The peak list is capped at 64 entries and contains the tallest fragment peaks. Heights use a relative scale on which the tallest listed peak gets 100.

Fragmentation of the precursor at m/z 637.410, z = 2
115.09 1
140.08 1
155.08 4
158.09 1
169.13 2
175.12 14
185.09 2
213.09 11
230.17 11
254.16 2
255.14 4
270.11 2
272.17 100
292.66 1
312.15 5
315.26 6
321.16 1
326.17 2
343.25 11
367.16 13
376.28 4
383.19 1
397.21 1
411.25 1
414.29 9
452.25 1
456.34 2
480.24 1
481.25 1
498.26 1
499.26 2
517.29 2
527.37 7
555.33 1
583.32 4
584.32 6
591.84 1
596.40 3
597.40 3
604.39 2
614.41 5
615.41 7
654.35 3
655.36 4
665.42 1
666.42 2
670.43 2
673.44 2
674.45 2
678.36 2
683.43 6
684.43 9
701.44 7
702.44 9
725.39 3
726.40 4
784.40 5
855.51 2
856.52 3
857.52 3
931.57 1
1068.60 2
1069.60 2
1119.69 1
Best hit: [+229.1629]-IIVDIDK[+229.1629]
P(correct): 0.90
PTMs: a TMT 6/10/11-plex tag on the N-terminus and a TMT 6/10/11-plex tag on K7
Elemental formula: C53[13C]8H106N10[15N]2O16
Monoisotopic mass: 1272.8059 Da
Explained intensity: 12%
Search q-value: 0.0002
Protein: 4Fe-4S dicluster domain-containing protein (DQK91_19625, A0A6P1ZB29)
Protein positions: 5-11
Order not fixed by the main ion series: V3-D4, I5-D6
Peak labels: 230.17 cleaved tag; 315.26 a1; 343.25 b1; 376.28 y1; 456.34 b2; 604.39 y3; 670.43 b4; 931.57 y6

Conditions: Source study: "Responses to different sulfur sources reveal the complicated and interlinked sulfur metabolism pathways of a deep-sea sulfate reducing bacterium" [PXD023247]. The specimen is from Oceanidesulfovibrio marinus. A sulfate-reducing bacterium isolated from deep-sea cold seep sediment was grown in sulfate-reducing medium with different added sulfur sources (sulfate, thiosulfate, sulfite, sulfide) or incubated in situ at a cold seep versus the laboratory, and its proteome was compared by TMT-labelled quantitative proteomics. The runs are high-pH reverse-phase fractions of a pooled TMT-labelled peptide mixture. The sample: run type: fraction series; strain: CS1; material: cells. Enzyme used for proteolysis: trypsin. Instrument: Q Exactive Plus; fragmentation: HCD.